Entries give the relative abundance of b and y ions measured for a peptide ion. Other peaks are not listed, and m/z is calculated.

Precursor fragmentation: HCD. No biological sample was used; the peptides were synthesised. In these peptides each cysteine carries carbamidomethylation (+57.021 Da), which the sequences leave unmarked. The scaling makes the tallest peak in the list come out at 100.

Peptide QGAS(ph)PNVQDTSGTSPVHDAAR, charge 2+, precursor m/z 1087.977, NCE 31
175.12;19 "y1"
246.16;9 "y2"
317.19;50 "y3"
424.12;6 "b4"
432.22;38 "y4"
569.28;46 "y5"
668.35;7 "y6"
765.40;69 "y7"
770.87;9 "y15++"
827.89;6 "y16++"
852.43;45 "y8"
876.42;100 "y17++"
953.48;16 "y9"
1010.50;42 "y10"
1097.53;46 "y11"
1198.58;69 "y12"
1313.61;52 "y13"
1441.67;49 "y14"
1540.73;15 "y15"
1751.83;5 "y17"

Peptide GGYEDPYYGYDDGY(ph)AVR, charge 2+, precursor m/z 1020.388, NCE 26
175.12;7 "y1"
278.11;16 "b3"
345.22;3 "y3"
407.16;10 "b4"
522.18;22 "b5"
629.74;3 "y10++"
645.28;17 "y5"
759.80;97 "y12++"
760.30;37 "y6"
782.30;20 "b7"
817.31;20 "y13++"
875.33;23 "y7"
945.36;35 "b8"
963.37;2 "y15++"
1002.38;10 "b9"
1038.39;15 "y8"
1095.41;100 "y9"
1165.45;3 "b10"
1258.48;47 "y10"
1421.54;13 "y11"
1518.59;56 "y12"
1633.62;11 "y13"

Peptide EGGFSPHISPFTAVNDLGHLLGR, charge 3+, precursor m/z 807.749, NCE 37
175.12;18 "y1"
187.07;6 "b2"
232.14;27 "y2"
244.09;9 "b3"
298.19;23 "y5++"
326.70;15 "y6++"
345.22;37 "y3"
383.24;8 "y7++"
391.16;2 "b4"
440.75;5 "y8++"
456.71;3 "b9++"
458.31;44 "y4"
478.19;2 "b5"
497.78;8 "y9++"
505.24;6 "b10++"
547.31;4 "y10++"
578.77;2 "b11++"
582.83;4 "y11++"
595.37;28 "y5"
629.30;5 "b12++"
652.39;95 "y6"
664.82;3 "b13++"
706.89;2 "y13++"
712.30;24 "b7"
755.41;4 "y14++"
765.47;78 "y7"
798.93;5 "y15++"
825.39;26 "b8"
880.50;38 "y8"
912.42;31 "b9"
924.00;2 "y17++"
994.54;100 "y9"
1093.61;34 "y10"
1156.54;12 "b11"
1164.65;22 "y11"
1257.59;5 "b12"
1265.70;16 "y12"
1328.63;12 "b13"
1412.76;5 "y13"
1427.70;2 "b14"
1509.82;7 "y14"
1596.85;7 "y15"
1709.93;2 "y16"

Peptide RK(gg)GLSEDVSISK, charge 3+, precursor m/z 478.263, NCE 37
147.11;58 "y1"
234.14;100 "y2"
347.23;25 "y3"
393.22;3 "b6++"
399.25;14 "b2"
434.26;73 "y4"
450.73;2 "b7++"
456.27;19 "b3"
533.33;29 "y5"
569.35;35 "b4"
648.36;47 "y6"
656.38;17 "b5"
777.40;14 "y7"
785.43;9 "b6"
864.43;13 "y8"
900.45;31 "b7"

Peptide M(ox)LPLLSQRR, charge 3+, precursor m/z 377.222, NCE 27
175.12;4 "y1"
261.13;3 "b2"
330.20;3 "y5++"
386.74;5 "y6++"
435.27;100 "y7++"
491.81;5 "y8++"
659.39;2 "y5"

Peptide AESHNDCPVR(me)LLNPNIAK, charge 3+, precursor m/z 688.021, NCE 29
147.11;29 "y1"
201.09;21 "b2"
218.15;46 "y2"
288.12;6 "b3"
331.23;9 "y3"
425.18;13 "b4"
539.22;10 "b5"
542.33;13 "y5"
590.76;6 "b10++"
624.89;8 "y11++"
647.30;8 "b11++"
654.25;21 "b6"
656.37;6 "y6"
703.85;18 "b12++"
704.91;46 "y12++"
760.87;100 "b13++"
762.42;24 "y13++"
769.46;3 "y7"
809.39;4 "b14++"
814.28;8 "b7"
819.44;82 "y14++"
866.42;77 "b15++"
887.97;21 "y15++"
922.96;32 "b16++"
931.49;38 "y16++"
958.48;19 "b17++"
1406.68;3 "b12"
1520.73;4 "b13"

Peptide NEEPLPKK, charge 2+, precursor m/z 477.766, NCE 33
147.11;13 "y1"
244.09;55 "b2"
275.21;7 "y2"
291.70;8 "y5++"
372.26;100 "y3"
373.14;25 "b3"
420.74;1 "y7++"
470.19;3 "b4"
485.34;9 "y4"
582.40;84 "y5"
711.44;23 "y6"
840.48;8 "y7"

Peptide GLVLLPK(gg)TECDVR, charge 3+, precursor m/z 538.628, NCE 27
171.11;11 "b2"
175.12;1 "y1"
270.18;13 "b3"
274.19;15 "y2"
383.27;5 "b4"
496.35;1 "b5"
549.24;3 "y4"
559.77;100 "y8++"
616.31;32 "y9++"
672.85;6 "y10++"
678.29;2 "y5"
722.38;3 "y11++"
779.34;5 "y6"
1021.47;1 "y7"
1118.53;15 "y8"
1231.61;1 "y9"

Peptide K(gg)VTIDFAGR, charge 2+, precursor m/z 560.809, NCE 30
175.12;2 "y1"
232.14;2 "y2"
303.18;3 "y3"
342.21;14 "b2"
443.26;6 "b3"
450.25;12 "y4"
556.35;2 "b4"
565.27;14 "y5"
671.37;1 "b5"
678.36;14 "y6"
779.40;100 "y7"
878.47;15 "y8"
889.48;1 "b7"

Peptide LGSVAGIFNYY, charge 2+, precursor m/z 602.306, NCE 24
171.11;6 "b2"
182.08;100 "y1"
258.14;6 "b3"
345.14;68 "y2"
357.21;9 "b4"
428.25;14 "b5"
459.19;14 "y3"
485.27;17 "b6"
598.36;46 "b7"
606.26;77 "y4"
719.34;5 "y5"
745.42;10 "b8"
776.36;9 "y6"
847.40;17 "y7"
859.47;47 "b9"
1022.53;37 "b10"

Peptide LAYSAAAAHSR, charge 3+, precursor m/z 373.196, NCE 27
175.12;10 "y1"
185.13;51 "b2"
200.11;7 "y3++"
235.63;8 "y4++"
262.15;18 "y2"
271.15;21 "y5++"
306.66;45 "y6++"
342.18;46 "y7++"
348.19;1 "b3"
385.70;74 "y8++"
399.21;40 "y3"
435.22;1 "b4"
467.23;41 "y9++"
470.25;67 "y4"
502.75;15 "y10++"
541.28;92 "y5"
577.30;1 "b6"
612.32;93 "y6"
683.36;81 "y7"
770.39;100 "y8"
933.45;1 "y9"

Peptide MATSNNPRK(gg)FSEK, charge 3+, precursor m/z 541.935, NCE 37
147.11;74 "y1"
203.08;41 "b2"
276.16;17 "y2"
363.19;33 "y3"
503.28;24 "y7++"
510.26;14 "y4"
560.30;23 "y8++"
617.32;19 "y9++"
660.84;64 "y10++"
711.36;100 "y11++"
746.88;97 "y12++"
1005.55;69 "y7"
1119.59;27 "y8"
1320.67;14 "y10"

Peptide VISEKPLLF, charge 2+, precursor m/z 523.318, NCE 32
166.09;80 "y1"
213.16;100 "b2"
279.17;39 "y2"
300.19;7 "b3"
392.25;2 "y3"
429.23;3 "b4"
489.31;98 "y4"
557.33;3 "b5"
617.40;18 "y5"
654.38;2 "b6"
746.44;5 "y6"
767.47;11 "b7"
833.48;91 "y7"
880.55;7 "b8"
946.56;9 "y8"